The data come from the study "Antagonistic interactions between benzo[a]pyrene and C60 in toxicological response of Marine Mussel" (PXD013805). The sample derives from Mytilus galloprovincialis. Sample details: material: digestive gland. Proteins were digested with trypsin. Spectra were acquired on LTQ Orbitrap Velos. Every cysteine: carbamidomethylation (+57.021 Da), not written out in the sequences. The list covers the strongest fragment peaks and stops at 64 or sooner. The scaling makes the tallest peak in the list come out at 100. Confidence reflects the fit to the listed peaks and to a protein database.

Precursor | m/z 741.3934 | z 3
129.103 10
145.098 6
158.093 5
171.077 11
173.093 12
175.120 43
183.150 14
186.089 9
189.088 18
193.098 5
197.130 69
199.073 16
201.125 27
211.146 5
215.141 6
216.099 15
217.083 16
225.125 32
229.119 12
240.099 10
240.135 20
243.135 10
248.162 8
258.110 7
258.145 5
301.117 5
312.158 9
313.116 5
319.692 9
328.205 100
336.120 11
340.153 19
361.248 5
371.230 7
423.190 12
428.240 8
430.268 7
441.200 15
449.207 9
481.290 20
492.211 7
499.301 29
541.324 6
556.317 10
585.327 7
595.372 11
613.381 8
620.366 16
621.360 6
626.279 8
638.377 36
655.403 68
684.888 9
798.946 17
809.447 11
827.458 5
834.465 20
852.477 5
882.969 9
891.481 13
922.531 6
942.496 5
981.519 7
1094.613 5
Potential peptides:
- (pyro)-QLDTNADLEKIEVDPINRR	99%
Mods: cyclisation to pyroglutamate on the N-terminus
Theoretical neutral mass: 2221.1339 Da
Precursor error: +11.0 ppm
Intensity explained: 79%
Cleavages seen: 10 of 18
Protein match: Low-density lipoprotein receptor-related protein 4 (MGAL_10B056357, A0A8B6F3V9)
Protein positions: 1230-1248
Organism: Mytilus galloprovincialis
Stretches of unproven order: Q1-L2, D7-L8, I11-D14, P15-R18
Labelled peaks: [(328.205, "y5^2"), (197.130, "a2"), (655.403, "y5"), (175.120, "y1"), (638.377, "y5-NH3"), (225.125, "b2"), (201.125, "internal LD-CO"), (834.465, "y14^2"), (240.135, "internal EK-H2O"), (481.290, "internal PINR"), (340.153, "b3"), (189.088, "internal DT-CO"), (798.946, "y13^2"), (620.366, "y10^2"), (199.073, "internal DT-H2O"), (217.083, "internal DT"), (441.200, "b4"), (216.099, "internal TN"), (183.150, "internal PI-CO"), (891.481, "y15^2"), (423.190, "b4-H2O"), (229.119, "internal LD"), (243.135, "internal LE"), (556.317, "y9^2"), (684.888, "y11^2"), (186.089, "internal NA"), (319.692, "y5-NH3^2"), (312.158, "a3"), (882.969, "y15-NH3^2"), (626.279, "b6"), (428.240, "y3-NH3"), (371.230, "internal LEK"), (981.519, "y8-NH3"), (215.141, "internal LE-CO"), (541.324, "y4-NH3"), (158.093, "y1-NH3"), (258.145, "internal EK"), (1094.613, "y9-NH3"), (852.477, "y7-NH3"), (301.117, "internal NAD"), (211.146, "internal PI")]